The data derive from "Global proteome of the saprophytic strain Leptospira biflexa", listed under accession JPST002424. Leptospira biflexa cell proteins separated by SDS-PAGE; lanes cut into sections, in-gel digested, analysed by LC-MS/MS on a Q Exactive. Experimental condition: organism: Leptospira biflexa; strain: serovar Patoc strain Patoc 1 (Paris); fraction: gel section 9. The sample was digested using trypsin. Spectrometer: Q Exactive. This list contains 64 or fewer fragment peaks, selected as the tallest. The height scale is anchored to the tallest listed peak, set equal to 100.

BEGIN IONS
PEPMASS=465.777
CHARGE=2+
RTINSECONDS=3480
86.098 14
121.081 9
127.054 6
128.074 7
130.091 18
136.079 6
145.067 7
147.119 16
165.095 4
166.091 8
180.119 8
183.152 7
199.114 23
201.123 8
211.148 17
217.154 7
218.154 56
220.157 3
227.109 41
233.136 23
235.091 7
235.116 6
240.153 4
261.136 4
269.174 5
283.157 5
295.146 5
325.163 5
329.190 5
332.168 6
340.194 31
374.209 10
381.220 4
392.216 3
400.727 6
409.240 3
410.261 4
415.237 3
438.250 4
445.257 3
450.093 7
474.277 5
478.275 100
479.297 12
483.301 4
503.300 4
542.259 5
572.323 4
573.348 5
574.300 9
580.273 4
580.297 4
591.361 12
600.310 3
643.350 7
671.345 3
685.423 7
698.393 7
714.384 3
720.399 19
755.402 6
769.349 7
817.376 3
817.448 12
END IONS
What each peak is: 218.154 [y2 +AK], 381.220 [y3 +Y], 478.275 [y4 +P], 591.361 [y5 +L], 720.399 [y6 +E], 409.240 [y7 2+ +P], 211.148 [b2 +LP], 340.194 [b3 +E], 130.091 [y1-NH3], 183.152 [a2], 199.114 [internal PE-CO], 227.109 [internal PE], 235.116 [internal YA], 332.168 [internal PYA], 374.209 [internal LPY], 445.257 [internal LPYA], 600.310 [internal PELPY], 671.345 [internal PELPYA], 86.098 [L/I immonium], 136.079 [Y immonium]
Suggested sequence: LPELPYAK
Est. probability: 99%
Modified residues: none | Formula: C45H71N9O12 | Theoretical neutral mass: 929.5222 Da | Backbone bonds with an ion: 6 of 7 | Residues whose order the peaks leave open: A7-K8